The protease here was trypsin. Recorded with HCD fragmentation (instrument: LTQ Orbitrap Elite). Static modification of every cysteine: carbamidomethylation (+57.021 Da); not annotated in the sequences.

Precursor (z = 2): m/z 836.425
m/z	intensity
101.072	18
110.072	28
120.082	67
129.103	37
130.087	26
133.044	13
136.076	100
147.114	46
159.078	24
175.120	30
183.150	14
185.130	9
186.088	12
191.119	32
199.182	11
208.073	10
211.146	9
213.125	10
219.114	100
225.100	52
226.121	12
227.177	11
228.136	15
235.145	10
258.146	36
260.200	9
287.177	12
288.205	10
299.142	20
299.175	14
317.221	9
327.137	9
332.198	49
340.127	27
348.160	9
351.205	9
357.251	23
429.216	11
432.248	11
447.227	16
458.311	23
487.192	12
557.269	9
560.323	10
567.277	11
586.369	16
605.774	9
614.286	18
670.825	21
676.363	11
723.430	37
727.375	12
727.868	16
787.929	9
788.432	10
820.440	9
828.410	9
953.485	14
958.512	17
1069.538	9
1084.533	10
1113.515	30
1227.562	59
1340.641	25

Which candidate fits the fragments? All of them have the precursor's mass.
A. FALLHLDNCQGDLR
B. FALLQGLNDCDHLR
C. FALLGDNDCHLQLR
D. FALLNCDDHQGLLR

D

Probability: 0.99
Peak labels: 101.07 Q immonium, 110.07 H immonium, 120.08 F immonium, 133.04 C(cam) immonium, 175.12 y1, 185.13 internal-AL, 186.09 internal-QG, 191.12 a2, 199.18 internal-LL-CO, 219.11 b2, 227.18 internal-LL, 228.14 internal-LN, 288.21 y2, 299.18 internal-QGL, 332.20 b3, 458.31 y4, 586.37 y5, 605.77 y10-NH3(2+), 614.29 y10(2+), 670.83 y11(2+), 723.43 y6, 727.38 y12(2+), 820.44 y7-H2O, 953.49 y8, 1113.52 y9, 1227.56 y10, 1340.64 y11